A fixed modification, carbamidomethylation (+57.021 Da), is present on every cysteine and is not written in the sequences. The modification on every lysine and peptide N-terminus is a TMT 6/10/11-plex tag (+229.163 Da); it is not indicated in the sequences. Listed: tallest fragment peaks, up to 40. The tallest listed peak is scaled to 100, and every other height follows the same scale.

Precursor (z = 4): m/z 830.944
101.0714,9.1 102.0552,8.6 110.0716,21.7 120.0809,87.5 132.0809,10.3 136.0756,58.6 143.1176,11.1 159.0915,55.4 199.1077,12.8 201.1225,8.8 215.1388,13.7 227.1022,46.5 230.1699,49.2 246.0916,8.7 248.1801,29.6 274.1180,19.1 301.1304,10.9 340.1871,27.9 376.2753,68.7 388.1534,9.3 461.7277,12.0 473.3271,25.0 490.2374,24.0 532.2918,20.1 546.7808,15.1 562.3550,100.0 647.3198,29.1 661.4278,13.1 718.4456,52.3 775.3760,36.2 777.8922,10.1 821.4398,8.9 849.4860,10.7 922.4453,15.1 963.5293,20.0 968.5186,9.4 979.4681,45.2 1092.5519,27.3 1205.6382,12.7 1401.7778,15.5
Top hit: SSQN[Deamidated]QFGILTLSWNIPELVNMGVWK (90%)
Modified residues: deamidation on N4 | Chemical formula: C147[13C]8H240N34[15N]2O42S | Theoretical neutral mass: 3319.7681 Da | Intensity explained: 77% | Bond coverage: 14 of 24 | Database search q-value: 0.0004 | Organism: Bos taurus | Precursor neutral mass: 3319.747 Da
Peak identities:
376.2753 y_1
562.3550 y_2
661.4278 y_3
718.4456 y_4
849.4860 y_5
963.5293 y_6
1401.7778 y_10
532.2918 b_3
647.3198 b_4
775.3760 b_5
922.4453 b_6
979.4681 b_7
1092.5519 b_8
1205.6382 b_9
199.1077 internal-PE-CO
201.1225 internal-LS
215.1388 internal-LT
227.1022 internal-PE
246.0916 internal-NM
274.1180 internal-SW
301.1304 internal-WN
340.1871 internal-IPE
101.0714 immonium Q
102.0552 immonium E
120.0809 immonium F
159.0915 immonium W
230.1699 intact tag

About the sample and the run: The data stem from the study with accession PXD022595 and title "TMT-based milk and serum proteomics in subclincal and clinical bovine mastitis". The material is from Bos taurus. Experimental condition: material: serum. Digestion enzyme: trypsin. Recorded on Q Exactive.